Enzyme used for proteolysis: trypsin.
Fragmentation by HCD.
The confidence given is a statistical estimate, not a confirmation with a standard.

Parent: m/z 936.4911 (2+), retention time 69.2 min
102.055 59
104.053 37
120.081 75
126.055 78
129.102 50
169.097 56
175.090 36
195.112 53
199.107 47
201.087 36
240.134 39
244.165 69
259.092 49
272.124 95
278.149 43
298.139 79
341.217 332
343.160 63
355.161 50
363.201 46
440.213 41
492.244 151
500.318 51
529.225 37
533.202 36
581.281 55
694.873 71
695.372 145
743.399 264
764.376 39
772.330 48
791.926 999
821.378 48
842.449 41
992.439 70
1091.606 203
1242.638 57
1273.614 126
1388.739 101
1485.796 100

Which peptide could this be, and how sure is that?
STTPPPAEPVSLPQEPPK, 99%

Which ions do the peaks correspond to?
y2 at 244.165 | y3 at 341.217 | y6 at 695.372 | y10 at 1091.606 | y13 at 1388.739 | y13++ at 694.873 | y14 at 1485.796 | y14++ at 743.399 | y15++ at 791.926 | y16++ at 842.449 | y1-H2O at 129.102 | b3-H2O at 272.124 | int PA at 169.097 | int PP at 195.112 | int TP at 199.107 | int AE at 201.087 | int PAE at 298.139 | int PQE at 355.161 | int PPPA at 363.201 | int PPPAE at 492.244 | imm E at 102.055